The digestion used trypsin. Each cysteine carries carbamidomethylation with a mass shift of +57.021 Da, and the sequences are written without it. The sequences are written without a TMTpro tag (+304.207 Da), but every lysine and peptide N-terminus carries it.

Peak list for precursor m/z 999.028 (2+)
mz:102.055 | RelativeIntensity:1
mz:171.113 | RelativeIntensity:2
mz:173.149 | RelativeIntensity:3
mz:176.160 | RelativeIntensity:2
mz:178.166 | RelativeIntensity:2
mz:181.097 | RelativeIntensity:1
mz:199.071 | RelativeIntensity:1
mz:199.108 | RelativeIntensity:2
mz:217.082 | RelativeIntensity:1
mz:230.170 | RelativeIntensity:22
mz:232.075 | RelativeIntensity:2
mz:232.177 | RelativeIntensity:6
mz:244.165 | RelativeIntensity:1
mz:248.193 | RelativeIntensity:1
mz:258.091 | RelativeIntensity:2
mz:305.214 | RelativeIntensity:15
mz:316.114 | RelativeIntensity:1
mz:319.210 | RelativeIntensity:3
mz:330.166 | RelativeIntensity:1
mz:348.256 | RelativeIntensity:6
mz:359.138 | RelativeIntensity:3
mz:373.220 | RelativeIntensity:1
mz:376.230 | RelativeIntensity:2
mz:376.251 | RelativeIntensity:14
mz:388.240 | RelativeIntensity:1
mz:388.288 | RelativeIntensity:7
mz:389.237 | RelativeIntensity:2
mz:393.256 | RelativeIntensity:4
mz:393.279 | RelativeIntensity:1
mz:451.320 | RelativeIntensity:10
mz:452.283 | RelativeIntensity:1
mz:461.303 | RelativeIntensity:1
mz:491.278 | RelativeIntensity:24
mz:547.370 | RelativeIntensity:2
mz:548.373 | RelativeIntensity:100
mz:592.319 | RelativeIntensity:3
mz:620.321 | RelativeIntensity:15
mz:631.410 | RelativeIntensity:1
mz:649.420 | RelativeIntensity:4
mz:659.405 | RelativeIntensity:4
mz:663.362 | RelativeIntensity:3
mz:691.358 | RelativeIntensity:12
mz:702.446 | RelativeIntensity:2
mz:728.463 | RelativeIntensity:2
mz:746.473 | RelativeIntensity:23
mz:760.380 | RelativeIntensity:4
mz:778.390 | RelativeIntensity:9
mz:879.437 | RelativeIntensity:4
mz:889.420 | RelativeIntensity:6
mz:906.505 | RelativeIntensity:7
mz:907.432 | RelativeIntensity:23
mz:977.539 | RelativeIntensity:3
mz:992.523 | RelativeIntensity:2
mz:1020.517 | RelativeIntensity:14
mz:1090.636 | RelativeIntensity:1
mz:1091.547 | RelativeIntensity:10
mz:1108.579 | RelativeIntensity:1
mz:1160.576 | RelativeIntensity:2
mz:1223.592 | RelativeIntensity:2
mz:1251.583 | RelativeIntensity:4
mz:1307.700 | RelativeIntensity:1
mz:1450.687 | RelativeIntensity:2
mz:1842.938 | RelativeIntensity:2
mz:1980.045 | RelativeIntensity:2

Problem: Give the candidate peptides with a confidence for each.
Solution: {"ADEASELACPTPK": "99%"}

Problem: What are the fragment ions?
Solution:
- y1+, 451.320
- y2+, 548.373
- y3+, 649.420
- y4+, 746.473
- y5+, 906.505
- y6+, 977.539
- b1+, 376.251
- b2+, 491.278
- b3+, 620.321
- b4+, 691.358
- b5+, 778.390
- b6+, 907.432
- b7+, 1020.517
- b8+, 1091.547
- b9+, 1251.583
- y3-H2O+, 631.410
- y4-H2O+, 728.463
- b5-H2O+, 760.380
- b6-H2O+, 889.420
- a1+, 348.256
- a4+, 663.362
- a6+, 879.437
- a7+, 992.523
- a9+, 1223.592
- int(PT-CO), 171.113
- int(PT-H2O), 181.097
- int(SE-H2O), 199.071
- int(PT), 199.108
- int(SE), 217.082
- int(AC), 232.075
- int(CP), 258.091
- int(DEA), 316.114
- int(SEL), 330.166
- int(CPT), 359.138
- imm E, 102.055
- cleaved tag, 305.214

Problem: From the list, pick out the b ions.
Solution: b1, b2, b3, b4, b5, b6, b7, b8 and b9.